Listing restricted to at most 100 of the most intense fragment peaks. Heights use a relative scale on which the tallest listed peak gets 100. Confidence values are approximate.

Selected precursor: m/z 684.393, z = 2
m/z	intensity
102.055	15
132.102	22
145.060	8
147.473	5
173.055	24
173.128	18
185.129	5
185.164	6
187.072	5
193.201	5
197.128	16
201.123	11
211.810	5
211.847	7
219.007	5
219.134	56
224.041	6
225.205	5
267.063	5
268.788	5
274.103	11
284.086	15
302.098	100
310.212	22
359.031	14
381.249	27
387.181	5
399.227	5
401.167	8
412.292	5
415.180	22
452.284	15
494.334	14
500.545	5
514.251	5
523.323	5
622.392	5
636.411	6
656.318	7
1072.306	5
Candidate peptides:
1) DGEIVAAPVLALSL | 99%
Calculated mass: 1366.7708 Da | Intensity explained: 72% | Protein's organism: Bacillus subtilis | Observed mass: 1366.771 Da
Marked peaks: Imm-E (102.055) | y(1)+ (132.102) | a(2)+ (145.060) | b(2)+ (173.055) | LA internal (185.129) | GE internal (187.072) | PV internal (197.128) | y(2)-H2O+ (201.123) | y(2)+ (219.134) | a(3)+ (274.103) | b(3)-H2O+ (284.086) | b(3)+ (302.098) | PVL internal (310.212) | APVL internal (381.249) | b(4)+ (415.180) | PVLAL internal (494.334) | b(5)+ (514.251) | b(7)+ (656.318)

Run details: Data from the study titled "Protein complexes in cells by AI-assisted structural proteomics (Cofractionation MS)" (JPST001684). This sample is of Bacillus subtilis subsp. subtilis str. 168 origin. B. subtilis 168 cells crosslinked in cell with DSSO or untreated, lysed, native size-exclusion co-fractionation, trypsin digestion, C18 cleanup; label-free LC-MS/MS on Q Exactive HF with Ultimate 3000, 90 min gradient; MaxQuant peak lists. Experimental condition: strain: 168. The digest was prepared with trypsin.